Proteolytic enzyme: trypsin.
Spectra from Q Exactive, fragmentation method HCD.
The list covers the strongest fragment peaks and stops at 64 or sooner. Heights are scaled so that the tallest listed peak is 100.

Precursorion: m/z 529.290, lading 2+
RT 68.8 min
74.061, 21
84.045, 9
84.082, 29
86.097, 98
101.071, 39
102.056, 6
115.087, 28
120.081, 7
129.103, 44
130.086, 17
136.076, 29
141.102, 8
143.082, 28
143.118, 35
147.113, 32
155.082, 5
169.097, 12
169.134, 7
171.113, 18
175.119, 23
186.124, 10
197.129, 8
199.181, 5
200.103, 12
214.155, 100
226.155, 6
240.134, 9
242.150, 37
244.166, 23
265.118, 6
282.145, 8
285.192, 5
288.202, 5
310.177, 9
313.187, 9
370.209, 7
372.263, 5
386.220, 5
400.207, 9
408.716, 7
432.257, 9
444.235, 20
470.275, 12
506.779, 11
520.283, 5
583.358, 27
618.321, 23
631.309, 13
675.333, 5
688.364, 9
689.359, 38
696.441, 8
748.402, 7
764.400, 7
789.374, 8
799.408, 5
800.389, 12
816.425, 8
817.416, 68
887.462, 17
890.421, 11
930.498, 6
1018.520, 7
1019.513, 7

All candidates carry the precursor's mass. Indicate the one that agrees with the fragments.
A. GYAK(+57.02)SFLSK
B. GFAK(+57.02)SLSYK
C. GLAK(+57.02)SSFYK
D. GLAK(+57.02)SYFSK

It's C: GLAK(+57.02)SSFYK.

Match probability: 90%
Peak labels:
147.113	y1
310.177	y2
631.309	y5
816.425	y6
408.716	y6²⁺
887.462	y7
444.235	y7²⁺
171.113	b2
242.150	b3
748.402	b7
129.103	y1-H2O
130.086	y1-NH3
400.207	y6-NH3²⁺
143.118	a2
214.155	a3
520.283	prec-H2O²⁺
84.082	K-NH3 immonium
86.097	L/I immonium
120.081	F immonium
136.076	Y immonium